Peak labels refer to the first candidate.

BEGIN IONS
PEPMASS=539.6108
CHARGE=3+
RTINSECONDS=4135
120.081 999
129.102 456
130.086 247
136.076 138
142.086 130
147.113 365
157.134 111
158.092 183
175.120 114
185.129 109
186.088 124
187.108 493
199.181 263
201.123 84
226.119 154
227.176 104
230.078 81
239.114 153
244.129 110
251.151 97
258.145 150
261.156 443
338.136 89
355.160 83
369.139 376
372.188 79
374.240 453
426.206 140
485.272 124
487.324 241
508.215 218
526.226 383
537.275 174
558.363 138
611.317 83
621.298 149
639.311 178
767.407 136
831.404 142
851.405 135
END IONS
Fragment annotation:
147.113: y1
261.156: y2
374.240: y3
487.324: y4
558.363: y5
186.088: b2
372.188: b3
485.272: b4
129.102: y1-H2O
130.086: y1-NH3
244.129: y2-NH3
355.160: b3-NH3
158.092: a2
Assignment: NAK(cm)LSEEDNAILNK, 0.75
Measured neutral mass: 1615.811 Da

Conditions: Organisms in this study: Caenorhabditis elegans and Homo sapiens. Digest: trypsin. Spectra were recorded on Q Exactive HF using HCD fragmentation.